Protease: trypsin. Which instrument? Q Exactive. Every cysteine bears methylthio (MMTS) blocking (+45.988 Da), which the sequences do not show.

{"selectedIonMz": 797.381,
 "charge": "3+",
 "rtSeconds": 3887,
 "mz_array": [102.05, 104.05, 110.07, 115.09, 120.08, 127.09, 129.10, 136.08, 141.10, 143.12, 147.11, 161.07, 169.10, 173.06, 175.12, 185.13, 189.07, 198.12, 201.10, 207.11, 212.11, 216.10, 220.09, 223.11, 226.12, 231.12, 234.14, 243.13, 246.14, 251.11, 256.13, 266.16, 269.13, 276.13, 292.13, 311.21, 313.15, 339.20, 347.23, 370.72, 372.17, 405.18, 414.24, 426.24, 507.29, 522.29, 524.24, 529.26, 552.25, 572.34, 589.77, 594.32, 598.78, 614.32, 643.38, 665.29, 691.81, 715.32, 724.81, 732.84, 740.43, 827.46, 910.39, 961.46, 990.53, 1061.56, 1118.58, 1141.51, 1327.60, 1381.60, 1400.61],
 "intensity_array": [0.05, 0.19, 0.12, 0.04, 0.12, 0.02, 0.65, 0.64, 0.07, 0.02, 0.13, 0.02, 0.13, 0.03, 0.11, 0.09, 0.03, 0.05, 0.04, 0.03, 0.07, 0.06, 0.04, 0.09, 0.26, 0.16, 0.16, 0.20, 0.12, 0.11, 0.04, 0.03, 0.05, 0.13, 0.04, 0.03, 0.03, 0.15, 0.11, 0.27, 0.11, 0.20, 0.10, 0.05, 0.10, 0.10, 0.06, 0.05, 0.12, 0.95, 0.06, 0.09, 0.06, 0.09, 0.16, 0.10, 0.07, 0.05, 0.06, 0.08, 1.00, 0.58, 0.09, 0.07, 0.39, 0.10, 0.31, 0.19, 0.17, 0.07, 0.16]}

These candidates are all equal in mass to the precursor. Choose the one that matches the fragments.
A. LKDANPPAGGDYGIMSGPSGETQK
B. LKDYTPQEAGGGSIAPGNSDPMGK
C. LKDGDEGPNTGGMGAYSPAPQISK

Candidate C.

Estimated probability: 99%
Labelled peaks:
- y_7, 740.43
- y_5, 572.34
- y_1-18, 129.10
- imm. Y, 136.08
- y_8, 827.46
- y_9, 990.53
- y_11, 1118.58
- y_7(2+), 370.72
- PQ internal, 226.12
- imm. M, 104.05
- b_12, 1141.51
- y_2, 234.14
- y_6, 643.38
- b_15, 1400.61
- b_3-18, 339.20
- y_1, 147.11
- PA internal, 169.10
- y_3, 347.23
- b_14(2+), 665.29
- b_4, 414.24
- PAPQI internal, 507.29
- y_10, 1061.56
- PAPQIS internal, 594.32
- PA-28 internal, 141.10
- b_15-18(2+), 691.81
- PQIS internal, 426.24
- b_5, 529.26
- imm. E, 102.05
- b_7, 715.32
- PQ-28 internal, 198.12
- GPN internal, 269.13
- GAY internal, 292.13
- b_5-18(2+), 256.13
- GM internal, 189.07
- PNT internal, 313.15
- DG internal, 173.06
- GM-28 internal, 161.07